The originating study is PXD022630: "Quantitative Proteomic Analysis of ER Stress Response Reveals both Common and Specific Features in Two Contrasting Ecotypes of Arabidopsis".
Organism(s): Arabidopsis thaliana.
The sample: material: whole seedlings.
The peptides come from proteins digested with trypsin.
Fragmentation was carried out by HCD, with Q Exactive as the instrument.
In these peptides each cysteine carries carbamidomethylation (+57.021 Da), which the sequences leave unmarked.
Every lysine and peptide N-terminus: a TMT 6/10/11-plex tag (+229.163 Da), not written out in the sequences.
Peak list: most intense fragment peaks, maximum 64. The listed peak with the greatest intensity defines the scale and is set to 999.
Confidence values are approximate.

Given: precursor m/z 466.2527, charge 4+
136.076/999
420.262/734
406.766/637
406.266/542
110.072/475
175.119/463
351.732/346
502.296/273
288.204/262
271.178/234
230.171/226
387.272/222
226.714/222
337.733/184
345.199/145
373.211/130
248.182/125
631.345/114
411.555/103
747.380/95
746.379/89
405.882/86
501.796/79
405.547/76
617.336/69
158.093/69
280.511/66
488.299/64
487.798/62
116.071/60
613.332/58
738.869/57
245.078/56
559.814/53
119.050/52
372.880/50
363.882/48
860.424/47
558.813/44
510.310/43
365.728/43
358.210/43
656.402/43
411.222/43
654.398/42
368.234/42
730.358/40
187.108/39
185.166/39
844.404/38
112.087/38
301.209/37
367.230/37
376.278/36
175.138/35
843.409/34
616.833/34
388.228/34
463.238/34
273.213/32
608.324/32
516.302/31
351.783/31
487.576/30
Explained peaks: 175.119 y1+ +R; 288.204 y2+ +I; 387.272 y3+ +V; 502.296 y4+ +D; 631.345 y5+ +E; 345.199 b1+ +D; 351.732 b2++ +K; 420.262 b3++ +H; 280.511 b3+++; 501.796 b4++ +Y; 558.813 b5++ +N; 372.880 b5+++; 411.222 b6+++ +D; 158.093 y1-NH3+; 271.178 y2-NH3+; 613.332 y5-H2O+; 245.078 int(DE); 110.072 immonium H; 112.087 immonium R-NH3; 136.076 immonium Y; 230.171 tag ion
Ranked matches:
#1 DKHYNDEDVIR (confidence 0.99)
Monoisotopic mass: 1860.9736 Da
Explained intensity: 58%
Bonds covered: 10 of 10
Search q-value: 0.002
Residues whose order the peaks leave open: none